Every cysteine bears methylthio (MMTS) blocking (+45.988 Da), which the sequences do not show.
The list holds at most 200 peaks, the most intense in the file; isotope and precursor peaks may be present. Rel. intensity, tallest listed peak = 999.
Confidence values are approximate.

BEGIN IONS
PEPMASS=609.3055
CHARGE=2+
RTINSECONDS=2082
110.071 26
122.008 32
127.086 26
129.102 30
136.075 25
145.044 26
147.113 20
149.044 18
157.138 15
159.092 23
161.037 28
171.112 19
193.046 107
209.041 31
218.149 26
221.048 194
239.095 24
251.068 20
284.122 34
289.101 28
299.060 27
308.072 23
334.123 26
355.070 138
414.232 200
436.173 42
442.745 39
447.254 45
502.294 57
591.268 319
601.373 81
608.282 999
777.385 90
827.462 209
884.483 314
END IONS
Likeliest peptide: CALGPEVANVAK
Chance of being right: 99%
Chemical formula: C51H88N14O16S2
Theoretical neutral mass: 1216.5944 Da
Precursor mass error: +1.7 ppm
Explained intensity: 36%
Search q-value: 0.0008
Source protein: Polymeric immunoglobulin receptor (PIGR, P01833)
Residues: 257-268
Protein's organism: Homo sapiens
Identified fragments: 122.008 a1 | 129.102 y1-H2O | 147.113 y1 | 171.112 int(LG) | 193.046 a2 | 218.149 y2 | 284.122 int(GPE) | 334.123 b3 | 414.232 y8++ | 442.745 y9++ | 502.294 y5 | 601.373 y6 | 827.462 y8 | 884.483 y9

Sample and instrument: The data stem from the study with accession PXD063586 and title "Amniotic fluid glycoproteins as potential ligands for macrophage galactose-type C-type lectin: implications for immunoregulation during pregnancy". Origin (species): Homo sapiens. The protease here was trypsin. Acquired on Orbitrap Exploris 480.